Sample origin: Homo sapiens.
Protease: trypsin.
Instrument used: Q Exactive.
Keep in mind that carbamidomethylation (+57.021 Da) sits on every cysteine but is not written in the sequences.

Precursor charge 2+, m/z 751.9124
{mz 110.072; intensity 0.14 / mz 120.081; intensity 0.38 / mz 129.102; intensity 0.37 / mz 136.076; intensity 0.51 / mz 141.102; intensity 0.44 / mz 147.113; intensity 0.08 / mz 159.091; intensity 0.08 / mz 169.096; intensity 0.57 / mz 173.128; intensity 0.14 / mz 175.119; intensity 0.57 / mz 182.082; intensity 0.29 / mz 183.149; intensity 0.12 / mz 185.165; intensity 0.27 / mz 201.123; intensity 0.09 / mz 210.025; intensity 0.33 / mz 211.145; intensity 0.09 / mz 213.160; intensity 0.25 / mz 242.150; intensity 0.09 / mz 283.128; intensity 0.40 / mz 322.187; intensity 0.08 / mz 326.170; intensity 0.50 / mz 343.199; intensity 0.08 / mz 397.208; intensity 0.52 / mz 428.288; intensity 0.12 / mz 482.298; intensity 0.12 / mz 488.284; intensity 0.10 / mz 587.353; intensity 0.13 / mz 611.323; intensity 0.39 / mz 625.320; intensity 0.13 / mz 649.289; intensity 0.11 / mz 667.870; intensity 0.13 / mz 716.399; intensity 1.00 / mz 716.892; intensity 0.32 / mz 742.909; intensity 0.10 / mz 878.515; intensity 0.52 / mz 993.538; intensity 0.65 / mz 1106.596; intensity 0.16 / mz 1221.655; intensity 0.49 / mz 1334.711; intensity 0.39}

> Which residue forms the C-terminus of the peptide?
Arginine [R].

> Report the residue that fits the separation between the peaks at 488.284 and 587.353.
For a gap of 99.069, the match is valine (V), with residue mass 99.068.

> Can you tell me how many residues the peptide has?
Residue count: 13.

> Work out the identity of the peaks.
136.08 immonium Y; 141.10 a2; 169.10 b2; 175.12 y1; 183.15 int. PL-CO; 211.15 int. PL; 326.17 int. PLD; 397.21 b4; 488.28 y4; 587.35 y5; 611.32 y10++; 625.32 b6; 667.87 y11++; 716.40 y12++; 742.91 p-H2O++; 878.52 y7; 993.54 y8; 1221.66 y10

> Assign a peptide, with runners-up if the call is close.
APLDLDKYVEIAR [99%]

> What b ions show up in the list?
b2, b4 and b6.

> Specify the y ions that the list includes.
y1, y4, y5, y7, y8, y10, y11 and y12.

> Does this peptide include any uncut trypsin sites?
1 missed: after K7.